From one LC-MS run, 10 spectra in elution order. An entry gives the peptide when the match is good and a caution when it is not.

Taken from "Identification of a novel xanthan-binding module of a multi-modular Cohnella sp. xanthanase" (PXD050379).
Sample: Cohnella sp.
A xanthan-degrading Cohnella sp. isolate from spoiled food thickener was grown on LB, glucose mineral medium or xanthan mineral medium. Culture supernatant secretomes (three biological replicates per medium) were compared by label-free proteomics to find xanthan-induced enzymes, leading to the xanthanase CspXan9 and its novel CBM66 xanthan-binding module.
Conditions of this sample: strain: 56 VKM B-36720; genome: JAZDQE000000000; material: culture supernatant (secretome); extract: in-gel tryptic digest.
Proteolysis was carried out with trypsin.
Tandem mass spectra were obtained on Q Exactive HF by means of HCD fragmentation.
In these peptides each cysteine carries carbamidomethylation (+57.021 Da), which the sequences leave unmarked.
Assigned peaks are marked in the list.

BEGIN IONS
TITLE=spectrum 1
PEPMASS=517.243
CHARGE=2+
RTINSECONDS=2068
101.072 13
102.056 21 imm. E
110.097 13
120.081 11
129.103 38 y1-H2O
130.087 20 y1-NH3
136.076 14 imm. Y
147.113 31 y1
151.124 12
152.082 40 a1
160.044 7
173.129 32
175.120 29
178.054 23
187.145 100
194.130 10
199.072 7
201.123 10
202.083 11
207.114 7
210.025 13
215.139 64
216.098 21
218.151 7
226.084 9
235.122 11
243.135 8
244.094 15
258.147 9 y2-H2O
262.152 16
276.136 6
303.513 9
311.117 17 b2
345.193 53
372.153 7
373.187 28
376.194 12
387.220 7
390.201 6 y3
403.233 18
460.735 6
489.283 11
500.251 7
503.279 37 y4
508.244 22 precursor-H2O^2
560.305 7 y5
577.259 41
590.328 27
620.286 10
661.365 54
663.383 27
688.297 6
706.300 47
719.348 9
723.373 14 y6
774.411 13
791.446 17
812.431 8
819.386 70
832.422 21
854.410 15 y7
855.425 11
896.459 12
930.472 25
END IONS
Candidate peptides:
* (ac)-HMYGLNEK (70%)
* none of these (30%)

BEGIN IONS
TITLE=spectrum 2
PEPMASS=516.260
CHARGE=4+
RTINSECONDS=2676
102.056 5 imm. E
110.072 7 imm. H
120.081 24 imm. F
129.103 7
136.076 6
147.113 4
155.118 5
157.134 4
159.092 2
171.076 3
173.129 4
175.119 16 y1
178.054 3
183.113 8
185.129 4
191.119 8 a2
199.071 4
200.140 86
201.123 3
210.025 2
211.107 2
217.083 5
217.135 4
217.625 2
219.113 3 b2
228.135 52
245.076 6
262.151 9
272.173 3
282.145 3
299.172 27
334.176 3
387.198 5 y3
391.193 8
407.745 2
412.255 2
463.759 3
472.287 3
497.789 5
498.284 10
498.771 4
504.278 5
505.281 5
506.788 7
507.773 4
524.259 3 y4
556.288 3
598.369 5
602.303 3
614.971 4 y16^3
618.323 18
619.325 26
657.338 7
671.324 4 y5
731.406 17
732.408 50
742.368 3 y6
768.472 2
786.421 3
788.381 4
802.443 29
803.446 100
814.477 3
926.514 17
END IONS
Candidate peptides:
* FASTGEKIDQLEAFHPDR isolated at M+1 (75%)
* none of these (25%)

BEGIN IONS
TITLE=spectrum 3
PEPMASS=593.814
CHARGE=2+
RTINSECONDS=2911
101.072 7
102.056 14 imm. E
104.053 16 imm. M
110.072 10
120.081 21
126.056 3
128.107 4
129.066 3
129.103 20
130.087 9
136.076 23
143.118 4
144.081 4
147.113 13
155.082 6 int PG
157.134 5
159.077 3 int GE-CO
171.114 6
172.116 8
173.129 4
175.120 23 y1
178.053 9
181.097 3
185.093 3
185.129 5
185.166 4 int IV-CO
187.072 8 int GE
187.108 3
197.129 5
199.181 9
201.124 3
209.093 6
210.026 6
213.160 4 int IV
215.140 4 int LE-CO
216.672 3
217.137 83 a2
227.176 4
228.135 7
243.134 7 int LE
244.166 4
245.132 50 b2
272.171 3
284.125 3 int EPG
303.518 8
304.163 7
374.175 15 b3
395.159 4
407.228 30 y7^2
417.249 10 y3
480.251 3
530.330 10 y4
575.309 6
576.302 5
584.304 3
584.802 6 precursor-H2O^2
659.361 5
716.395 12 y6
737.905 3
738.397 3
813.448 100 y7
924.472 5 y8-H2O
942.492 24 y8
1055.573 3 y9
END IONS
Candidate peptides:
* MLEPGEIVE(me)R (60%)
* none of these (40%)

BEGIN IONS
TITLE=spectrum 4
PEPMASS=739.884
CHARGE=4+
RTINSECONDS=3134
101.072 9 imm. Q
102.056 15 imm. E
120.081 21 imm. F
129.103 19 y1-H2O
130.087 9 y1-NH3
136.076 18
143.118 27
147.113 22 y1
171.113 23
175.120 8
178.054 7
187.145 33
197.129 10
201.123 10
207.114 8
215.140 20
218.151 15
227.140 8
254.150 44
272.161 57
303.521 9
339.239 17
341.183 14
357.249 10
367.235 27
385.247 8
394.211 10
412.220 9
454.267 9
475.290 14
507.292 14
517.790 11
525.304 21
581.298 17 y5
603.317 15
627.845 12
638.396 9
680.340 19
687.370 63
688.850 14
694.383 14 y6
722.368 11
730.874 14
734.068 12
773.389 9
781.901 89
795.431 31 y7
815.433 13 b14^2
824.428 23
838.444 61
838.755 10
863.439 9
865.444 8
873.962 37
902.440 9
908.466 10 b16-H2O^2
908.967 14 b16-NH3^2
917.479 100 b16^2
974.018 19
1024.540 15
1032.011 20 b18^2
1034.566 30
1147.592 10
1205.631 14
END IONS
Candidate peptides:
* KVW(diox)VIGVDKDQSIEFGNDVTLTSM(ox)VK (30%)
* none of these (70%)

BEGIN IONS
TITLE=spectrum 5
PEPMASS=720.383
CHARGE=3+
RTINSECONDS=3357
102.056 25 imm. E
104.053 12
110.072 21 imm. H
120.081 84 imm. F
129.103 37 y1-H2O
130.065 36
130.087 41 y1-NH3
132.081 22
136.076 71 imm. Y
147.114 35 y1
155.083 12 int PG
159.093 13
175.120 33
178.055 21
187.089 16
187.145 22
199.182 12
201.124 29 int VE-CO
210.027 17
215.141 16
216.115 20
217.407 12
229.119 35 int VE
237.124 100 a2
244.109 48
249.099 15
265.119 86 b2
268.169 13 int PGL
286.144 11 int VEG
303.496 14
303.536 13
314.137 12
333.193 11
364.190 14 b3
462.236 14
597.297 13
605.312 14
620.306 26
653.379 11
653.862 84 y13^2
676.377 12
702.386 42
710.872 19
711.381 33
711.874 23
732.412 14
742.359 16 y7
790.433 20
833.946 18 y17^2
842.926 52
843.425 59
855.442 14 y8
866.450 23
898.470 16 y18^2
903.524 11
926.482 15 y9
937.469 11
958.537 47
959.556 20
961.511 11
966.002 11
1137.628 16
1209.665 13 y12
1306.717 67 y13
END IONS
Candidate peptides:
* TYVEGFGVPGLIAIHQN(deam)GTGK (75%)
* TYVEGFGVPGLIAIHQ(deam)NGTGK (10%)
These differ only in where the modification sits.

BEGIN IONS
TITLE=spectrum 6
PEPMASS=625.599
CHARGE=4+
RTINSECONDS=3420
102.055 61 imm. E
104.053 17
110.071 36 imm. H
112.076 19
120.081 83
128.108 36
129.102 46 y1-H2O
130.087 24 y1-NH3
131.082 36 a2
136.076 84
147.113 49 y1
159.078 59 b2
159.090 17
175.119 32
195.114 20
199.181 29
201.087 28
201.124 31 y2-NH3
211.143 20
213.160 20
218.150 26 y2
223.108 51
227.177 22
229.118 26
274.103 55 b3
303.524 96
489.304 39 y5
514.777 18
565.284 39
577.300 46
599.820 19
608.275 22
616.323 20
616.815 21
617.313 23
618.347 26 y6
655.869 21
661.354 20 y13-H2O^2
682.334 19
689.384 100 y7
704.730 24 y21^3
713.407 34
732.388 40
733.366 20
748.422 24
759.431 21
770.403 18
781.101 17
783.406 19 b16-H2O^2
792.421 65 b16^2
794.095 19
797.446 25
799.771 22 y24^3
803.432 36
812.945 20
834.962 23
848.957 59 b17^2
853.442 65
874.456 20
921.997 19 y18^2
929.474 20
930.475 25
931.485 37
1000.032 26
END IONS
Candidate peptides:
* TGDLLGVHLVGPHATDLIAEASLAK isolated at M+1 (99%)
Bond coverage: 12 of 24
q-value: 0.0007

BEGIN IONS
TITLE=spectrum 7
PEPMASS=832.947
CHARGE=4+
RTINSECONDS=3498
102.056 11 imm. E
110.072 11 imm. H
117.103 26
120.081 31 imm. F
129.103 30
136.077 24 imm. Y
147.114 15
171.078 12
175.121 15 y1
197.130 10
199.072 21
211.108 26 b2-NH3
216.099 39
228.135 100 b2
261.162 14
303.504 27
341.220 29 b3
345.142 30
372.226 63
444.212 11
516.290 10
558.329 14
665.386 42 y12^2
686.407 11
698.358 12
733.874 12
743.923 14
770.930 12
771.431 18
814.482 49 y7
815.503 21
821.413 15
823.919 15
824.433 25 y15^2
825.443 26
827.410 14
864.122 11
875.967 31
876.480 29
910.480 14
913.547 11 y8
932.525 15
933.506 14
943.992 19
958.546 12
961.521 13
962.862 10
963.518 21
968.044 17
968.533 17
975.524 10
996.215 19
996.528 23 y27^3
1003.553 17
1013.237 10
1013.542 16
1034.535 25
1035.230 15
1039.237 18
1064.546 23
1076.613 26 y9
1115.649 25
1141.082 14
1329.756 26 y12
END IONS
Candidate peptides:
* VQLFLSQPLHVAEAFNGM(ox)PGVYVPVKDTVR isolated at M+1 (80%)
* VQLFLSQPLHVAEAFN(deam)GM(ox)PGVYVPVKDTVR (5%)
* none of these (15%)
A deamidated peptide is hard to tell from a heavier isotope of the unmodified one.

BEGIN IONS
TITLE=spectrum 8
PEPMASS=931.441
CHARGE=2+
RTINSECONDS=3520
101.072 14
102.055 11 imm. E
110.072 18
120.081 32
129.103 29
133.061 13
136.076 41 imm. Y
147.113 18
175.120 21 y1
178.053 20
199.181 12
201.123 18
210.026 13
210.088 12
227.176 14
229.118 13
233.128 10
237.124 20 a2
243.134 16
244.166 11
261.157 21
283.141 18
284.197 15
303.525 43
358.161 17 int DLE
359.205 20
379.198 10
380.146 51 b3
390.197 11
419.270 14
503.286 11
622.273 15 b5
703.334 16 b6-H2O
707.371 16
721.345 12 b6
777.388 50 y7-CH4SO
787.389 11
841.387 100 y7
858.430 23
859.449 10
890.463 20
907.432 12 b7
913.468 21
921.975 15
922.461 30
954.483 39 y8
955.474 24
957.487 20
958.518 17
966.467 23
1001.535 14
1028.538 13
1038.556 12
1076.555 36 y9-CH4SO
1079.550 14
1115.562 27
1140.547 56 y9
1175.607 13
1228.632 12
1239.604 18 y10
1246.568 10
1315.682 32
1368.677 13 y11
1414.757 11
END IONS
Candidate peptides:
* TYDLEVWLPSM(ox)ATYR isolated at M+1 (85%)
* none of these (15%)
Bond coverage: 7 of 14
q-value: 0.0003

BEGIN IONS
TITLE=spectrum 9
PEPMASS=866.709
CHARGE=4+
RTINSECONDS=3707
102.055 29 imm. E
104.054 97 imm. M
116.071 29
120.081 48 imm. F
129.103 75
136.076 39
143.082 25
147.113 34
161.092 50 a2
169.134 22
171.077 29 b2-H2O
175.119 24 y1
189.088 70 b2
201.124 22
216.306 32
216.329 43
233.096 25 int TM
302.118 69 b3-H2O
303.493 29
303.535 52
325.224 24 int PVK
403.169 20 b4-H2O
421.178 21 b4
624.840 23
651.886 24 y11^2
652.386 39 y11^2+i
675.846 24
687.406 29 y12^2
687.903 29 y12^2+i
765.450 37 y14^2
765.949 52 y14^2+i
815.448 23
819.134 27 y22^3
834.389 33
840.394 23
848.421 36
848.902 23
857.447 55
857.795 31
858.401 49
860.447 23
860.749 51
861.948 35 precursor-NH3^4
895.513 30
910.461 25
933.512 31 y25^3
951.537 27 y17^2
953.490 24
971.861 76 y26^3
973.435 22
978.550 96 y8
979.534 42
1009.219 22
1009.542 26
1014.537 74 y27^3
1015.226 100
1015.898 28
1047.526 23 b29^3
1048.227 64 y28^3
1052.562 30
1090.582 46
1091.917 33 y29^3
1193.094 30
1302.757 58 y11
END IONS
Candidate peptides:
* STMTQDDIDNGRLICVIGVAPVKPAEFVIFR isolated at M+2 (70%)
* STMTQDDIDN(deam)GRLICVIGVAPVKPAEFVIFR isolated at M+1 (20%)
A deamidated peptide is hard to tell from a heavier isotope of the unmodified one.

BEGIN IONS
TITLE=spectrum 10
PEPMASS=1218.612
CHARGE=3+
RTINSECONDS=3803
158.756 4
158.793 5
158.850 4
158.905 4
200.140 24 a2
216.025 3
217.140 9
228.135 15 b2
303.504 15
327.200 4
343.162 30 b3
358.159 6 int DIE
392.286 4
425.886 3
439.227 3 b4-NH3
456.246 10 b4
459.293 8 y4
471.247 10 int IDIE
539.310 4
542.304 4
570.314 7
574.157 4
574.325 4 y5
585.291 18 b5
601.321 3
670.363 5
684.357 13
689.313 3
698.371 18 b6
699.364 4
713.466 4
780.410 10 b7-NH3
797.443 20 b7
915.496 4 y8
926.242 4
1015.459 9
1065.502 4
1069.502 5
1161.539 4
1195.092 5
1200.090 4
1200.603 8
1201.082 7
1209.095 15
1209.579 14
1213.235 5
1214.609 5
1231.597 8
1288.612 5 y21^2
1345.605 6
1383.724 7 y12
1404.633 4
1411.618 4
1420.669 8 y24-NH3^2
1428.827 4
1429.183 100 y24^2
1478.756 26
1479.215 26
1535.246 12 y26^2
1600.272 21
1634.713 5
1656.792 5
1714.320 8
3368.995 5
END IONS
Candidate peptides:
* NIDIELVPAIDWTEQ(deam)QFEQPDKQQNVDQLAK (30%)
* NIDIELVPAIDWTEQQ(deam)FEQPDKQQNVDQLAK (30%)
* NIDIELVPAIDWTEQQFEQ(deam)PDKQQNVDQLAK (25%)
* none of these (15%)
These differ only in where the modification sits.